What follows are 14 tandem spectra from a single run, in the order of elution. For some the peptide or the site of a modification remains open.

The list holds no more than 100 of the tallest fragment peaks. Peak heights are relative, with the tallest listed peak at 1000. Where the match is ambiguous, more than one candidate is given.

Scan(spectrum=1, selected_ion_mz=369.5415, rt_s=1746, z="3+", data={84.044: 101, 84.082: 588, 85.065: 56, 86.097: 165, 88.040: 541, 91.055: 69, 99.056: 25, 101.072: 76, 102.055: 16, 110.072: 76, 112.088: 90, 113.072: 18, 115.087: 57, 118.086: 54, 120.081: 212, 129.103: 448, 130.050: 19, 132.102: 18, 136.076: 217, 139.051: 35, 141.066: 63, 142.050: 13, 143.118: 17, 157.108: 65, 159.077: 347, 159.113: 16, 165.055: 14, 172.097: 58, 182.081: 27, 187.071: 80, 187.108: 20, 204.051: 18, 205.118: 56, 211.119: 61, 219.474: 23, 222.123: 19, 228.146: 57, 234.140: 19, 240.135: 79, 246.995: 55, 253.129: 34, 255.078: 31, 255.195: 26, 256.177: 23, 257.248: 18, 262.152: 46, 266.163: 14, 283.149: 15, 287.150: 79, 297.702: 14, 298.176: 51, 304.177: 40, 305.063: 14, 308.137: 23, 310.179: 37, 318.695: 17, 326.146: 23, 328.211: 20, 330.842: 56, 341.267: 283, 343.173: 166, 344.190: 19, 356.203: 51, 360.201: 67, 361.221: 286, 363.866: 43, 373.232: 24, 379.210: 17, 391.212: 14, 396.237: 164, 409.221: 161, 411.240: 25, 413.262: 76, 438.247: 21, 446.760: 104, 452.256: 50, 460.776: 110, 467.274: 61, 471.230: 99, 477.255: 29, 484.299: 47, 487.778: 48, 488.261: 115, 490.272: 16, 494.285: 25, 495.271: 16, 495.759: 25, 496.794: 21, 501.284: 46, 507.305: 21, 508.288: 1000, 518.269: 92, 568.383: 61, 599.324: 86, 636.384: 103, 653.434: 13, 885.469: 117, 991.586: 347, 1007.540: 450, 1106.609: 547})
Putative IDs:
#1 DARQKFRSV	confident
Matched peaks: 84.044 [imm. Q-NH3]; 84.082 [imm. K-NH3]; 88.040 [a1]; 101.072 [imm. Q]; 112.088 [imm. R-NH3]; 118.086 [y1]; 120.081 [imm. F]; 159.077 [a2]; 187.071 [b2]; 187.108 [y2-H2O]; 205.118 [y2]; 228.146 [int AR]; 304.177 [int FR]; 310.179 [y5-NH3++]; 318.695 [y5++]; 326.146 [b3-NH3]; 343.173 [b3]; 344.190 [y3-NH3]; 356.203 [int ARQ]; 361.221 [y3]; 363.866 [parent-NH3+++]; 391.212 [int FRS]; 413.262 [int RQK]; 452.256 [y7-NH3++]; 460.776 [y7++]; 471.230 [b4]; 484.299 [int ARQK]; 487.778 [y8-NH3++]; 490.272 [y4-H2O]; 495.271 [b8++]; 508.288 [y4]; 599.324 [b5]; 636.384 [y5]; 885.469 [b7-NH3]; 991.586 [y8]; 1106.609 [parent]

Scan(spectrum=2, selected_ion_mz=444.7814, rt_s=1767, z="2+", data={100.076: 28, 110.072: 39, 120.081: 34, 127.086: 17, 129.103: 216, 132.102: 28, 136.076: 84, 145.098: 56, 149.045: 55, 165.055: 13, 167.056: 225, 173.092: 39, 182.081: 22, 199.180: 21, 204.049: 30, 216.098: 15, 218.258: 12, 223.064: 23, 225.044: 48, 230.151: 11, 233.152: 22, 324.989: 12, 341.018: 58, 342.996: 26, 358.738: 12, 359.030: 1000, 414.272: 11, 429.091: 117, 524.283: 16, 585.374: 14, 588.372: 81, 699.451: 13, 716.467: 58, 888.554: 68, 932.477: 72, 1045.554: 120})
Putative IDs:
#1 ATKLKNTL	leaning
#2 TAKLSKGAI	doubtful
The fragments do not clearly separate these candidates.
Matched peaks (first sequence): 132.102 [y1]; 145.098 [a2]; 173.092 [b2]; 233.152 [y2]; 358.738 [y6++]; 414.272 [b4]; 588.372 [y5]; 716.467 [y6]; 888.554 [parent]

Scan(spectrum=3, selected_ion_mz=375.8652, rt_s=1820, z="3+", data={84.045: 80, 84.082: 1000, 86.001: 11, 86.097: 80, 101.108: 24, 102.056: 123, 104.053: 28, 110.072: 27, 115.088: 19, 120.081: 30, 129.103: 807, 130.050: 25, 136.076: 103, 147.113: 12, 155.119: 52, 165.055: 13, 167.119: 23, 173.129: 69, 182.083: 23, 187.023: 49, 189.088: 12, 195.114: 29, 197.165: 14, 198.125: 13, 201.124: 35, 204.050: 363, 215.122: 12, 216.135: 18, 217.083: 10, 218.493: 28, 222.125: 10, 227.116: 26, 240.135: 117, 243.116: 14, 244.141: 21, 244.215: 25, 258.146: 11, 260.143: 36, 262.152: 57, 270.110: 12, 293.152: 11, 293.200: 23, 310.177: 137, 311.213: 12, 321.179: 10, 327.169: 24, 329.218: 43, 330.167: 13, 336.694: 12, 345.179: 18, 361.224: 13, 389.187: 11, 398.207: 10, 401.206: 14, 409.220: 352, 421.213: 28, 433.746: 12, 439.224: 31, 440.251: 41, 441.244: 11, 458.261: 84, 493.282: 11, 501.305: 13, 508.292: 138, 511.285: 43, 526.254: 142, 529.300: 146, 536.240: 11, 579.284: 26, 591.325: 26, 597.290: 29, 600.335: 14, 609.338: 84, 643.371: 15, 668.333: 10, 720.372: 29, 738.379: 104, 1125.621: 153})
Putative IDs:
#1 KSLEAASEKY	confident
Matched peaks: 84.045 [imm. E-H2O]; 84.082 [imm. K-NH3]; 86.097 [imm. L/I]; 101.108 [a1]; 102.056 [imm. E]; 136.076 [imm. Y]; 182.083 [y1]; 198.125 [b2-H2O]; 216.135 [b2]; 293.152 [y2-NH3]; 310.177 [y2]; 311.213 [b3-H2O]; 329.218 [b3]; 421.213 [y3-H2O]; 439.224 [y3]; 440.251 [b4-H2O]; 458.261 [b4]; 501.305 [a5]; 511.285 [b5-H2O]; 526.254 [y4]; 529.300 [b5]; 579.284 [y5-H2O]; 597.290 [y5]; 600.335 [b6]; 668.333 [y6]

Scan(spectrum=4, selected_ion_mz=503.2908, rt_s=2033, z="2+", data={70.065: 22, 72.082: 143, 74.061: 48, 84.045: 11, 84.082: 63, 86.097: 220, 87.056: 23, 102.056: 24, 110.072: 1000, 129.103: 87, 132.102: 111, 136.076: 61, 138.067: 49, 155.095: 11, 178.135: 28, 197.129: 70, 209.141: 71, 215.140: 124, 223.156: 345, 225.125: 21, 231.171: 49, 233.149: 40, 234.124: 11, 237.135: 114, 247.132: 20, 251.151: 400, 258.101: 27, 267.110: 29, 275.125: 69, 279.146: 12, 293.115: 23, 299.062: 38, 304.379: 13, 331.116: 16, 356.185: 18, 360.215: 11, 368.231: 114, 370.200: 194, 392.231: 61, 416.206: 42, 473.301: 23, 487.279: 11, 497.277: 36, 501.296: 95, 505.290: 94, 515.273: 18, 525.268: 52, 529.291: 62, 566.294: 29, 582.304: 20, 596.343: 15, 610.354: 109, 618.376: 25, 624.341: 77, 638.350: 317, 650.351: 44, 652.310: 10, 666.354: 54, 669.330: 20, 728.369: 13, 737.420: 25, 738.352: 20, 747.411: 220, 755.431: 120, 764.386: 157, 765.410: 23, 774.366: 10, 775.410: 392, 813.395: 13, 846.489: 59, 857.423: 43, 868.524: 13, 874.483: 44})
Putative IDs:
#1 HLHIHHVI	confident
Matched peaks: 72.082 [imm. V]; 86.097 [imm. L/I]; 110.072 [imm. H]; 132.102 [y1]; 209.141 [int HV-CO]; 223.156 [a2]; 231.171 [y2]; 237.135 [int HV]; 247.132 [int HH-CO]; 251.151 [b2]; 275.125 [int HH]; 360.215 [a3]; 368.231 [y3]; 370.200 [b3-H2O]; 473.301 [a4]; 487.279 [y4-H2O]; 501.296 [b4]; 505.290 [y4]; 525.268 [int HIHH]; 618.376 [y5]; 638.350 [b5]; 755.431 [y6]; 775.410 [b6]; 846.489 [a7]; 868.524 [y7]; 874.483 [b7]

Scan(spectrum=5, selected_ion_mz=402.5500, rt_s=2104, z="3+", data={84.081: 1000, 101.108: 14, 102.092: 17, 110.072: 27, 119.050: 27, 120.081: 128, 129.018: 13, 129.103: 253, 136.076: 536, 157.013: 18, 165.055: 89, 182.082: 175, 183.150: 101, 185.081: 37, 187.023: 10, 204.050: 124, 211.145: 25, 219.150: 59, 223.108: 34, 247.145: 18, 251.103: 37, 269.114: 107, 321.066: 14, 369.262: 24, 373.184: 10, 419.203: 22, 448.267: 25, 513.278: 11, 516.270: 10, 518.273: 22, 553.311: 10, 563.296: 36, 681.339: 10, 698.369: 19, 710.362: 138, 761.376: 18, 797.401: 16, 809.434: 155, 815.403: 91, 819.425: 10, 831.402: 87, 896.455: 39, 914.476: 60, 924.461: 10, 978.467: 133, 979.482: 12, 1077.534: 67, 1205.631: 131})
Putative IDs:
#1 KVFDRYKSY	confident
Matched peaks: 84.081 [imm. K-NH3]; 101.108 [a1]; 120.081 [imm. F]; 136.076 [imm. Y]; 182.082 [y1]; 211.145 [b2-NH3]; 251.103 [y2-H2O]; 269.114 [y2]; 419.203 [int FDR]; 448.267 [int RYK]; 518.273 [int VFDR]; 563.296 [int DRYK]; 698.369 [y5-H2O]; 809.434 [b6]; 831.402 [y6]; 978.467 [y7]; 1077.534 [y8]; 1205.631 [parent]

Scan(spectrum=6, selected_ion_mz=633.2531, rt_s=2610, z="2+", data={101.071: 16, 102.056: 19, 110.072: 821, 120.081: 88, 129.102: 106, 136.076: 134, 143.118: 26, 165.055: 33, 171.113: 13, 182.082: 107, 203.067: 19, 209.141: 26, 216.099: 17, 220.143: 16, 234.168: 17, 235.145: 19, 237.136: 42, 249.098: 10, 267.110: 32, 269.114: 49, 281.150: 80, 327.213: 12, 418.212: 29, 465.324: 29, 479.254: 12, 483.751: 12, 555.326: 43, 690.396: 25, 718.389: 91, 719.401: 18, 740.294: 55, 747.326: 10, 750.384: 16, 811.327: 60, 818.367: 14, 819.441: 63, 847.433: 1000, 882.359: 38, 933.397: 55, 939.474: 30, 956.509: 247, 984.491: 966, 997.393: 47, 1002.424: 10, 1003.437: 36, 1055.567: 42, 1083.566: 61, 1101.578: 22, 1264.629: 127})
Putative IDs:
#1 RSMM[+15.9949]SMAADSY	doubtful
#2 RSMMSM[+15.9949]AADSY	doubtful
#3 RSM[+15.9949]MSMAADSY	doubtful
The fragments leave the site open.
Matched peaks (first sequence): 136.076 [imm. Y]; 182.082 [y1]; 269.114 [y2]; 740.294 [b6]; 747.326 [b7-CH4SO]; 811.327 [b7]; 818.367 [b8-CH4SO]; 882.359 [b8]; 933.397 [b9-CH4SO]; 997.393 [b9]
Likely interfering peptide: AVREVYEHVY [z=2] - 171.113 [b2]; 281.150 [y2]; 327.213 [b3]; 418.212 [y3]; 555.326 [b5]; 718.389 [b6]; 847.433 [b7]; 984.491 [b8]; 1083.566 [b9]

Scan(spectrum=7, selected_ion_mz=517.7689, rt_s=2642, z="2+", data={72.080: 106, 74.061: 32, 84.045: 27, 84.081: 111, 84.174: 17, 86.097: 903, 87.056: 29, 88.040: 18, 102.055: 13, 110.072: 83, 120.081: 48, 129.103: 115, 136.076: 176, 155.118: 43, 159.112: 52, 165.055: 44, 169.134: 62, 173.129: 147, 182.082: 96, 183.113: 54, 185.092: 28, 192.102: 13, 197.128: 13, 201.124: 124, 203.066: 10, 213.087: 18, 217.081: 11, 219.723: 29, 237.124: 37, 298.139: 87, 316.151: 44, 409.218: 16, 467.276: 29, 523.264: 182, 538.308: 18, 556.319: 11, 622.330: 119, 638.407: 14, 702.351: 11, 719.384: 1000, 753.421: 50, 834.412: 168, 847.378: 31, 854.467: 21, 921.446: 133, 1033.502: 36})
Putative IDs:
#1 LSDPVNRAY	confident
Matched peaks: 72.080 [imm. V]; 86.097 [imm. L/I]; 87.056 [imm. N]; 88.040 [imm. D]; 136.076 [imm. Y]; 169.134 [int PV-CO]; 173.129 [a2]; 182.082 [y1]; 183.113 [b2-H2O]; 185.092 [int DP-CO]; 197.128 [int PV]; 201.124 [b2]; 203.066 [int SD]; 213.087 [int DP]; 298.139 [b3-H2O]; 316.151 [b3]; 409.218 [y3]; 467.276 [int PVNR]; 523.264 [y4]; 538.308 [int PVNRA]; 622.330 [y5]; 719.384 [y6]; 834.412 [y7]; 921.446 [y8]

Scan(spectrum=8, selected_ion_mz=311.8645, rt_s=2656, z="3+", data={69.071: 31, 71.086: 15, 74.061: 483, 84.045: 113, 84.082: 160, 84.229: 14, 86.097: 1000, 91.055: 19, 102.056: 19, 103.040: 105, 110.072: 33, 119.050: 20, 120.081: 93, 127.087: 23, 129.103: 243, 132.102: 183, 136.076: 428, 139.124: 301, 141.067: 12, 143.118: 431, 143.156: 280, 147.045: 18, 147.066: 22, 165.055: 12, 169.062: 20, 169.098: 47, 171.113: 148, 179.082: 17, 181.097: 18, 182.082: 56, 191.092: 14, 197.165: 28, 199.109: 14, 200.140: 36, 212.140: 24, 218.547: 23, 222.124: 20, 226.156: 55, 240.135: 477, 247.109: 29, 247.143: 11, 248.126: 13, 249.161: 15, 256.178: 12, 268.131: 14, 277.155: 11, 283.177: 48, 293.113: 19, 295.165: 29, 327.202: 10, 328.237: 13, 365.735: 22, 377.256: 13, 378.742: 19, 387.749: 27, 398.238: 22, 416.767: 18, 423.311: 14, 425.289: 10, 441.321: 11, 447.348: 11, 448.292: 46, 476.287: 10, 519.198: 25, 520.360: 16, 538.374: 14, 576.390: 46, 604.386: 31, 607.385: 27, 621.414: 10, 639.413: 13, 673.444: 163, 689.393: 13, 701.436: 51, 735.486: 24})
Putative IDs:
#1 TPKAKIYL	confident
Matched peaks: 74.061 [a1]; 84.082 [imm. K-NH3]; 86.097 [imm. L/I]; 132.102 [y1]; 136.076 [imm. Y]; 171.113 [a2]; 181.097 [b2-H2O]; 199.109 [b2]; 200.140 [int KA]; 226.156 [int PK]; 277.155 [y2-H2O]; 295.165 [y2]; 327.202 [b3]; 328.237 [int KAK]; 398.238 [b4]; 416.767 [y7++]; 425.289 [int PKAK]; 441.321 [int KAKI]; 476.287 [int AKIY]; 538.374 [int PKAKI]; 607.385 [y5]; 621.414 [b6-H2O]; 639.413 [b6]; 701.436 [int PKAKIY]; 735.486 [y6]

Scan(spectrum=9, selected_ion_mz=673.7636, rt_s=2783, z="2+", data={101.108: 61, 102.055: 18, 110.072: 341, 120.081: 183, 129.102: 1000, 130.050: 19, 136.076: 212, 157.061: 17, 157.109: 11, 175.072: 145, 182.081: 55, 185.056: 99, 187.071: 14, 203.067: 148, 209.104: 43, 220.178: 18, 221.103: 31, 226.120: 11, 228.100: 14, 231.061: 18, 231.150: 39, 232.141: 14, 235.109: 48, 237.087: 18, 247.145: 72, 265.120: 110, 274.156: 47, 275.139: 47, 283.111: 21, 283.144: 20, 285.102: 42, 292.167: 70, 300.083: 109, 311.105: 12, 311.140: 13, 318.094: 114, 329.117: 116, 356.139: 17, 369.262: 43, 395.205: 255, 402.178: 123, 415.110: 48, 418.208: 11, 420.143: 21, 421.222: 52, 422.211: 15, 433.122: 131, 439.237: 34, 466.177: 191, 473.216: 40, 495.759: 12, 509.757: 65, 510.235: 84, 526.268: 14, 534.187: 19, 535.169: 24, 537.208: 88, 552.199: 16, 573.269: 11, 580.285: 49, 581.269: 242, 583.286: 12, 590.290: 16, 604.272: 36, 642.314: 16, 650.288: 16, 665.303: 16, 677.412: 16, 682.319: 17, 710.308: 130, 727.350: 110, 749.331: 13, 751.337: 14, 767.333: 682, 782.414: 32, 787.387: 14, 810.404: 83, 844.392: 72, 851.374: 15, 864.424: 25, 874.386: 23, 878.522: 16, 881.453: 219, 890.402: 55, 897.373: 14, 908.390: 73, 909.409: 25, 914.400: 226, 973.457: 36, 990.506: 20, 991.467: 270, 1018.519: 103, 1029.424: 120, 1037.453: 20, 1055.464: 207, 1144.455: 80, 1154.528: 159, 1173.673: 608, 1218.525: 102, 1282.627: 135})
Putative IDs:
#1 DSDDFGEADGRY	confident
Matched peaks: 102.055 [imm. E]; 120.081 [imm. F]; 136.076 [imm. Y]; 175.072 [a2]; 182.081 [y1]; 185.056 [b2-H2O]; 203.067 [b2]; 300.083 [b3-H2O]; 318.094 [b3]; 395.205 [y3]; 415.110 [b4-H2O]; 433.122 [b4]; 510.235 [y4]; 581.269 [y5]; 710.308 [y6]; 767.333 [y7]; 897.373 [y8-NH3]; 914.400 [y8]; 1029.424 [y9]; 1144.455 [y10]
Likely interfering peptide: KYFGSNIAHM[+15.9949]Y [z=2] - 292.167 [b2]; 329.117 [y2]; 439.237 [b3]; 466.177 [y3]; 583.286 [b5]; 851.374 [y7]; 881.453 [b8]; 908.390 [y8]; 1018.519 [b9]; 1055.464 [y9]; 1218.525 [y10]

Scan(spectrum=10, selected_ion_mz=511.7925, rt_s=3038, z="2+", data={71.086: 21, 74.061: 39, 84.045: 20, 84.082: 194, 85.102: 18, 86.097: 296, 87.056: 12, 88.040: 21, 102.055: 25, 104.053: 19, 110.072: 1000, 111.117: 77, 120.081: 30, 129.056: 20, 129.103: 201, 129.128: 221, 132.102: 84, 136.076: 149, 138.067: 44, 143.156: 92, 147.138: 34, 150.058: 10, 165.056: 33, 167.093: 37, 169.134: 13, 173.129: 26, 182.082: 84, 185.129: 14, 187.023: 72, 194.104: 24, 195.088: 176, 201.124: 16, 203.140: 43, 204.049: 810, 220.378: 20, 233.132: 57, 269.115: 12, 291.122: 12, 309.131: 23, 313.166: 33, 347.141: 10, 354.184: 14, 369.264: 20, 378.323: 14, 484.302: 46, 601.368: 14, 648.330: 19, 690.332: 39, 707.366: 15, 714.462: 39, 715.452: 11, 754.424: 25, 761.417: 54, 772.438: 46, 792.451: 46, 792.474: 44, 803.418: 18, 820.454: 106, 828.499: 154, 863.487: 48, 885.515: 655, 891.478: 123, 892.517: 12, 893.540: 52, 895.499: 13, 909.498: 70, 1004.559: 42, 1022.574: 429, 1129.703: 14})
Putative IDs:
#1 HGNLRELAL	confident
Matched peaks: 84.045 [imm. E-H2O]; 86.097 [imm. L/I]; 87.056 [imm. N]; 102.055 [imm. E]; 110.072 [imm. H]; 132.102 [y1]; 167.093 [a2]; 185.129 [y2-H2O]; 195.088 [b2]; 203.140 [y2]; 291.122 [b3-H2O]; 309.131 [b3]; 354.184 [b6++]; 601.368 [y5]; 690.332 [b6-NH3]; 707.366 [b6]; 714.462 [y6]; 792.451 [a7]; 803.418 [b7-NH3]; 820.454 [b7]; 828.499 [y7]; 863.487 [a8]; 885.515 [y8]; 891.478 [b8]; 1022.574 [parent]

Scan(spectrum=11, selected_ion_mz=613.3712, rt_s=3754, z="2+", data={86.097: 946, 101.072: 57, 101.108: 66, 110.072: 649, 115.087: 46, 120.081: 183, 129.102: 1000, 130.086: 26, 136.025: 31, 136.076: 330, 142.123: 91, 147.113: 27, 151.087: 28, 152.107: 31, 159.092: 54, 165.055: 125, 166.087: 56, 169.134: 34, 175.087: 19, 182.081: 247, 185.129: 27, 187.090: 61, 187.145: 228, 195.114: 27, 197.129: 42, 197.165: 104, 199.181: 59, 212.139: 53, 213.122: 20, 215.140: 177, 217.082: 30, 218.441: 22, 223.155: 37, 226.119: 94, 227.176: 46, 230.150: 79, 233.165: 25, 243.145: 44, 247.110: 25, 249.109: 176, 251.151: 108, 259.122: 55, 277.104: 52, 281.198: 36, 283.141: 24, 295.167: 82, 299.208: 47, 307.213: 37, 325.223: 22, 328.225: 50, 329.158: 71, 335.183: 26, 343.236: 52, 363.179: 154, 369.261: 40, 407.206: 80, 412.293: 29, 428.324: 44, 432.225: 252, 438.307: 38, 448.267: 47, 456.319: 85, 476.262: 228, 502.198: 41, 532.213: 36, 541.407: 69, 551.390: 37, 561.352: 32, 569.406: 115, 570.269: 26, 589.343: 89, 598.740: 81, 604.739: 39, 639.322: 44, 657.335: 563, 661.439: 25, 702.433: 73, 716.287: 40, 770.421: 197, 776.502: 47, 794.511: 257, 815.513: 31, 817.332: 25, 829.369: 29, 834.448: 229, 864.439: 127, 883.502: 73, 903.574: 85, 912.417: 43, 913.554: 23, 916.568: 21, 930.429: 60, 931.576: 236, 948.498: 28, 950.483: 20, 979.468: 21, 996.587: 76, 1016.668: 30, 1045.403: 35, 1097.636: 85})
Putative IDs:
#1 KTIILPQHLY	confident
Matched peaks: 86.097 [imm. L/I]; 101.072 [imm. Q]; 101.108 [a1]; 110.072 [imm. H]; 136.076 [imm. Y]; 182.081 [y1]; 187.145 [int TI-CO]; 197.129 [int TI-H2O]; 199.181 [int II-CO]; 212.139 [b2-H2O]; 213.122 [b2-NH3]; 215.140 [int TI]; 223.155 [int HL-CO]; 226.119 [int PQ]; 227.176 [int II]; 230.150 [b2]; 251.151 [int HL]; 295.167 [y2]; 325.223 [b3-H2O]; 328.225 [int TII]; 343.236 [b3]; 363.179 [int PQH]; 428.324 [a4]; 432.225 [y3]; 438.307 [b4-H2O]; 456.319 [b4]; 476.262 [int LPQH]; 541.407 [a5]; 551.390 [b5-H2O]; 569.406 [b5]; 657.335 [y5]; 770.421 [y6]; 776.502 [b7-H2O]; 794.511 [b7]; 883.502 [y7]; 903.574 [a8]; 913.554 [b8-H2O]; 931.576 [b8]; 996.587 [y8]; 1097.636 [y9]

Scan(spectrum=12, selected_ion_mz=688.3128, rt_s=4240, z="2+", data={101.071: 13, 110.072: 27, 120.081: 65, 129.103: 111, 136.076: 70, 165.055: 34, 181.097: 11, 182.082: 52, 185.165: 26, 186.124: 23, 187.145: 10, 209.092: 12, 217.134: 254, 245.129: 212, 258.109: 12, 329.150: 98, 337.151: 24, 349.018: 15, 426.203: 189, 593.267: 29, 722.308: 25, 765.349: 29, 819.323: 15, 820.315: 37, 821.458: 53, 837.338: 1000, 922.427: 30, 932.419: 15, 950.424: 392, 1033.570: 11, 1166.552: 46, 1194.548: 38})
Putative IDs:
#1 RSYGEEDIPFY	confident
Matched peaks: 120.081 [imm. F]; 136.076 [imm. Y]; 182.082 [y1]; 217.134 [int PF-CO]; 245.129 [int PF]; 329.150 [y2]; 426.203 [y3]; 593.267 [b5]; 722.308 [b6]; 765.349 [y6-H2O]; 819.323 [b7-H2O]; 820.315 [b7-NH3]; 837.338 [b7]; 922.427 [a8]; 932.419 [b8-H2O]; 950.424 [b8]; 1166.552 [a10]; 1194.548 [b10]

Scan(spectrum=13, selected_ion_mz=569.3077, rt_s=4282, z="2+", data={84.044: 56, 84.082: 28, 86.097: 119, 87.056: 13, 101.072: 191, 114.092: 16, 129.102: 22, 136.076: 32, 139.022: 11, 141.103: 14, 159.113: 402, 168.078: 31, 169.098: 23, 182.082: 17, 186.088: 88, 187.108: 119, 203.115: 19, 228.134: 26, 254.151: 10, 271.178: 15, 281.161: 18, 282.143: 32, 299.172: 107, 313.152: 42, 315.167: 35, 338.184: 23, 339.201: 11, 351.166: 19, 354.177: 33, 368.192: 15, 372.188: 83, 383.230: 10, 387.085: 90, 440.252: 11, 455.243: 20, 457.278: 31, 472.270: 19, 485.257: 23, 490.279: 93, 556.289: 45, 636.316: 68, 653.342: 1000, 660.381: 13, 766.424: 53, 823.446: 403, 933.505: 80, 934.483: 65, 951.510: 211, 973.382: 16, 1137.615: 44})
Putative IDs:
#1 SVQGLPAFRY	confident
Matched peaks: 84.044 [imm. Q-NH3]; 86.097 [imm. L/I]; 101.072 [imm. Q]; 136.076 [imm. Y]; 159.113 [a2]; 169.098 [b2-H2O]; 182.082 [y1]; 186.088 [int QG]; 187.108 [b2]; 228.134 [int VQ]; 299.172 [int QGL]; 315.167 [b3]; 338.184 [y2]; 339.201 [int GLPA]; 354.177 [b4-H2O]; 372.188 [b4]; 472.270 [int PAFR]; 485.257 [y3]; 556.289 [y4]; 636.316 [y5-NH3]; 653.342 [y5]; 766.424 [y6]; 823.446 [y7]; 934.483 [y8-NH3]; 951.510 [y8]; 1137.615 [parent]

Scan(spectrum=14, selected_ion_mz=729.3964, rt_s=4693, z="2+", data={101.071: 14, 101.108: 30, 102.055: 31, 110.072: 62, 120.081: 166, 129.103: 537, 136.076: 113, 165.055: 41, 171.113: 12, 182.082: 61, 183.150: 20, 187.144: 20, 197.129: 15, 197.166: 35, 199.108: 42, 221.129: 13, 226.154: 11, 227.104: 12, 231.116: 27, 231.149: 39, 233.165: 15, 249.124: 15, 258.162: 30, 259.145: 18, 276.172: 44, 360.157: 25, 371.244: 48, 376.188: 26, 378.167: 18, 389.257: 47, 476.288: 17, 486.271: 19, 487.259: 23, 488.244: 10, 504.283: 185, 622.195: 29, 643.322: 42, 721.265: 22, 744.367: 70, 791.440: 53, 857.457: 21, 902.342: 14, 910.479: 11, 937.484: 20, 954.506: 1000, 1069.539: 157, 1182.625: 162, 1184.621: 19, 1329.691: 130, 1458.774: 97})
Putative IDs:
#1 KFLDPITGTFRY	confident
Matched peaks: 101.108 [a1]; 120.081 [imm. F]; 136.076 [imm. Y]; 182.082 [y1]; 221.129 [int TF-CO]; 231.116 [int TF-H2O]; 249.124 [int TF]; 258.162 [b2-H2O]; 259.145 [b2-NH3]; 276.172 [b2]; 371.244 [b3-H2O]; 376.188 [int FLD]; 389.257 [b3]; 476.288 [a4]; 486.271 [b4-H2O]; 487.259 [b4-NH3]; 504.283 [b4]; 643.322 [y5]; 744.367 [y6]; 857.457 [y7]; 937.484 [y8-NH3]; 954.506 [y8]; 1069.539 [y9]; 1182.625 [y10]; 1329.691 [y11]

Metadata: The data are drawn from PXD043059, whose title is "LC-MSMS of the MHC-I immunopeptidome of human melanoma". The sample was prepared from Homo sapiens. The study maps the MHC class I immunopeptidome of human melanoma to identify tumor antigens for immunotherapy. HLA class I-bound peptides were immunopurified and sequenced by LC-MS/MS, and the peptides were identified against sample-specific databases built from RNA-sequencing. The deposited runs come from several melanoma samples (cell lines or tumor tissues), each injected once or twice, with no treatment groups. The sample: extract: MHC class I immunoprecipitated peptides. No protease step here; the peptides were measured undigested. Source instrument: orbitrap.